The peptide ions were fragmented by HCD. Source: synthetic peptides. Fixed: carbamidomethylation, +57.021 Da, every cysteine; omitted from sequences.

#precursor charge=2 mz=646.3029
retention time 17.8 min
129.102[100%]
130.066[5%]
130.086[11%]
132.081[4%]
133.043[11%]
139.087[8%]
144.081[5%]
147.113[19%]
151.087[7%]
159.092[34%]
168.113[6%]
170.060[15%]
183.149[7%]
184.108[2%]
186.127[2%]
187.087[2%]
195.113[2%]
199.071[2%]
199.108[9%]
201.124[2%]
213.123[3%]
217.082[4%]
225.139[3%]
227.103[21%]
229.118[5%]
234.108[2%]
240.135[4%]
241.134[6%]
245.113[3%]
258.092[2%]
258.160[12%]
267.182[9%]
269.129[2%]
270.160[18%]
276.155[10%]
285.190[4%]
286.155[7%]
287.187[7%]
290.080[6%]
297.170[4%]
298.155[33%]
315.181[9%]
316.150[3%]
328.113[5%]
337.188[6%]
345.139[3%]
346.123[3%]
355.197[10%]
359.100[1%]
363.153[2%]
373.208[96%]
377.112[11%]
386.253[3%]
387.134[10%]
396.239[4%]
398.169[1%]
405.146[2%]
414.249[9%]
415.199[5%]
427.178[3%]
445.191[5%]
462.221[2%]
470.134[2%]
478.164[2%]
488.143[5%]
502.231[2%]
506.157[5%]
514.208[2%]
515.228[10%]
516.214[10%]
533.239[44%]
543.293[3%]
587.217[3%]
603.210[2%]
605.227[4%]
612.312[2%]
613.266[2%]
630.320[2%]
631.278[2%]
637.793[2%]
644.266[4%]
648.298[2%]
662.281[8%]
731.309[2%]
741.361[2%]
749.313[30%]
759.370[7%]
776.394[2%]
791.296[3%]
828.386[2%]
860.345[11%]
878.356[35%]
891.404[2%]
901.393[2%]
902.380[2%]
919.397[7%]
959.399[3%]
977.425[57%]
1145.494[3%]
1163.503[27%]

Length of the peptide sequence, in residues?
Number of residues: 10.

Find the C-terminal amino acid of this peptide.
K (lysine).

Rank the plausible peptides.
KWVESECPEK (near certain)

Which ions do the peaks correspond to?
129.102 y(1)-H2O | 130.086 y(1)-NH3 | 133.043 Imm-C(cam) | 147.113 y(1) | 159.092 Imm-W | 199.071 int(ES-H2O) | 199.108 int(PE-CO) | 201.124 int(VE-CO) | 217.082 int(ES) | 227.103 int(PE) | 229.118 int(VE) | 258.092 int(CP) | 258.160 int(WV-CO) | 276.155 y(2) | 286.155 int(WV) | 287.187 a(2) | 290.080 int(EC) | 297.170 b(2)-H2O | 298.155 b(2)-NH3 | 315.181 b(2) | 316.150 int(VES) | 328.113 int(ESE-H2O) | 346.123 int(ESE) | 355.197 y(3)-H2O | 359.100 int(SEC-H2O) | 373.208 y(3) | 377.112 int(SEC) | 386.253 a(3) | 387.134 int(ECP) | 396.239 b(3)-H2O | 414.249 b(3) | 415.199 int(WVE) | 445.191 int(VESE) | 502.231 int(WVES) | 506.157 int(ESEC) | 515.228 y(4)-H2O | 516.214 y(4)-NH3 | 533.239 y(4) | 543.293 b(4) | 612.312 b(5)-H2O | 630.320 b(5) | 637.793 prec-NH3++ | 644.266 y(5)-H2O | 662.281 y(5) | 731.309 y(6)-H2O | 741.361 b(6)-H2O | 749.313 y(6) | 759.370 b(6) | 860.345 y(7)-H2O | 878.356 y(7) | 891.404 a(7) | 901.393 b(7)-H2O | 919.397 b(7) | 977.425 y(8) | 1145.494 b(9) | 1163.503 y(9)